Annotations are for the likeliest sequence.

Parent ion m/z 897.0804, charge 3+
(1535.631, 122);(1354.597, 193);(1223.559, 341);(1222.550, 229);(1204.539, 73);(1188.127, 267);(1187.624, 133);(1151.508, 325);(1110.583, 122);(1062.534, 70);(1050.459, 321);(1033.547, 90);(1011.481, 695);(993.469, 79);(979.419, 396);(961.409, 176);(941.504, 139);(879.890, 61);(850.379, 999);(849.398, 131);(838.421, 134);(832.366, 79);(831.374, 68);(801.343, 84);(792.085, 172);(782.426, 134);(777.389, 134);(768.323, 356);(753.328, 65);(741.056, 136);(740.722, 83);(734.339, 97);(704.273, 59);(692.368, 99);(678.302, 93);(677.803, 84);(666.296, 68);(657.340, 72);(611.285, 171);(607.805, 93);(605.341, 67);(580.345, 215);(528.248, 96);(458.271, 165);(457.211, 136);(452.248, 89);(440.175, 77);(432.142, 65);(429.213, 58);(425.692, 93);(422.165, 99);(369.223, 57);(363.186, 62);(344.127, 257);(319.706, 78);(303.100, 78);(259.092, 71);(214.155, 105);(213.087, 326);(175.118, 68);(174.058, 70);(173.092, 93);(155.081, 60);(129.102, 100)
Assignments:
mz,ion
850.379,y8
1011.481,b9
979.419,y9
1223.559,b11
213.087,int(PD)
1151.508,y11
1050.459,y10
344.127,int(PDM)
1222.550,y12
1354.597,b12
961.409,y9-H2O
457.211,int(IPDM)
129.102,y1-H2O
734.339,b13++
528.248,int(PDMLA)
425.692,y8++
678.302,b12++ isotope
173.092,y3-H2O++
452.248,int(PSGPI)
801.343,b7
677.803,b12++
832.366,y8-H2O
993.469,b9-H2O
303.100,b2
1204.539,y12-H2O
259.092,int(EE)
174.058,b1
666.296,y6
432.142,b3
753.328,y7
363.186,y3
155.081,int(GP)
Sequences that fit:
1) [+42.0106]-MEEKPSGPIPDMLATAEPSSSETDK, high, 99%
Mods: acetylation on the N-terminus | Formula: C112H181N27O45S2 | Monoisotopic mass: 2688.2146 Da | Precursor error: +1.8 ppm | Intensity explained: 61% | Bonds covered: 15 of 24 | Protein: Zinc finger protein 414 (ZNF414, Q96IQ9) | Organism: Homo sapiens | Neutral mass: 2688.219 Da

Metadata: Sampled organism(s): Homo sapiens. Peptides were generated by digestion with trypsin. MS/MS fragmentation: HCD.